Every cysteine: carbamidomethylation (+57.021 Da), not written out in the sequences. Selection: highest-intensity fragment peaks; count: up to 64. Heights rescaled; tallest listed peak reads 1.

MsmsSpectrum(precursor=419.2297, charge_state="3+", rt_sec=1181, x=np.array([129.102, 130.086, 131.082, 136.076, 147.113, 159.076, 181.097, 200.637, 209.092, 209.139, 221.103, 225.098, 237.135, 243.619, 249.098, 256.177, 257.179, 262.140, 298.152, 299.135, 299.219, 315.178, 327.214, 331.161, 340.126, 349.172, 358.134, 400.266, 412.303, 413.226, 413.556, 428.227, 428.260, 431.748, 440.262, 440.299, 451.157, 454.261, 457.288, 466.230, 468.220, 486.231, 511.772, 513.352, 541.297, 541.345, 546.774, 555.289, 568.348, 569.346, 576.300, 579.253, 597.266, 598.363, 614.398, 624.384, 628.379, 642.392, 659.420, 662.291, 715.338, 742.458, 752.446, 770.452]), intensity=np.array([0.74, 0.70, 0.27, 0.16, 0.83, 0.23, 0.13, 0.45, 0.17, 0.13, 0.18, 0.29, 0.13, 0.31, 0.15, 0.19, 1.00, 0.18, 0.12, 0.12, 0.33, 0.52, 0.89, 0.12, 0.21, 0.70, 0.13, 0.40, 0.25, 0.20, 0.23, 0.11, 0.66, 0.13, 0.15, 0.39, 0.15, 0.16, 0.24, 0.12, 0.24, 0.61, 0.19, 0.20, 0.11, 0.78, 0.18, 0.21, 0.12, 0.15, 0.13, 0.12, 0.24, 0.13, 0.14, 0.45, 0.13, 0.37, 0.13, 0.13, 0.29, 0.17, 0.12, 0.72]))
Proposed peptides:
- SARILTQHSDK (prob. 99%)
Formula: C52H90N18O18
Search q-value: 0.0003
Species: Trichoplusia ni
Measured neutral mass: 1254.667 Da
Peptide ends: one end was not made by the enzyme
Order not fixed by the main ion series: S1-A2
Marked peaks:
* 147.113 = y1
* 262.140 = y2
* 349.172 = y3
* 486.231 = y4
* 243.619 = y4(2+)
* 715.338 = y6
* 159.076 = b2
* 315.178 = b3
* 428.260 = b4
* 541.345 = b5
* 642.392 = b6
* 770.452 = b7
* 454.261 = b8(2+)
* 555.289 = b10(2+)
* 129.102 = y1-18
* 130.086 = y1-17
* 331.161 = y3-18
* 468.220 = y4-18
* 597.266 = y5-17
* 299.135 = y5-17(2+)
* 298.152 = b3-17
* 624.384 = b6-18
* 752.446 = b7-18
* 546.774 = b10-17(2+)
* 131.082 = a2
* 400.266 = a4
* 513.352 = a5
* 614.398 = a6
* 742.458 = a7
* 413.226 = precursor-18(3+)
* 413.556 = precursor-17(3+)
* 225.098 = internal HS
* 340.126 = internal HSD

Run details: The sample was obtained from Trichoplusia ni. The enzyme used for digestion was trypsin. Spectra from Orbitrap Exploris 480, fragmentation method HCD.